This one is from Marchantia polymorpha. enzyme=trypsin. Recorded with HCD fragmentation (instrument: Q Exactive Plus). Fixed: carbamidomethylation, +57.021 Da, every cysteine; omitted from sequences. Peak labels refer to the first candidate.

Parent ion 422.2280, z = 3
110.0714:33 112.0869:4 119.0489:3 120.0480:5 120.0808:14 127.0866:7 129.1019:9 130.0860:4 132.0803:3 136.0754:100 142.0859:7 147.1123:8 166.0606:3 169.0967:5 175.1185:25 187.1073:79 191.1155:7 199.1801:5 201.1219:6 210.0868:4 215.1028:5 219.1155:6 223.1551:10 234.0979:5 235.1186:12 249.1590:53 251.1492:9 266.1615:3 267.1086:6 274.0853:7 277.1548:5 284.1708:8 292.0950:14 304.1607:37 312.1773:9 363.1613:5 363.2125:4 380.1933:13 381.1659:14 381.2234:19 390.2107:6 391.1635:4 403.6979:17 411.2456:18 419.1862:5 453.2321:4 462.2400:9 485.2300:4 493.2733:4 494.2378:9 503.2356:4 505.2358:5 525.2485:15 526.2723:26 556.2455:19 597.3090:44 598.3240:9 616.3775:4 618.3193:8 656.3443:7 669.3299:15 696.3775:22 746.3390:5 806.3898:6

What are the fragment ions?
  147.11 y1 +K
  284.17 y2 +H
  381.22 y3 +P
  191.12 y3^2+
  380.19 b3 +LEH
  493.27 b4 +I
  656.34 b5 +Y
  129.10 y1-H2O
  130.09 y1-NH3
  266.16 y2-H2O
  363.21 y3-H2O
  110.07 imm(H)
  136.08 imm(Y)

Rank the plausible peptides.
{"LEHIYIDPHK": "99%"}
Probable co-eluting peptide: DVGWHIHDER, 3+, precursor 421.87. Ions: y1 175.12, b2 215.10, y2 304.16, y3 419.19, y4 556.25, y5 669.33, y6 806.39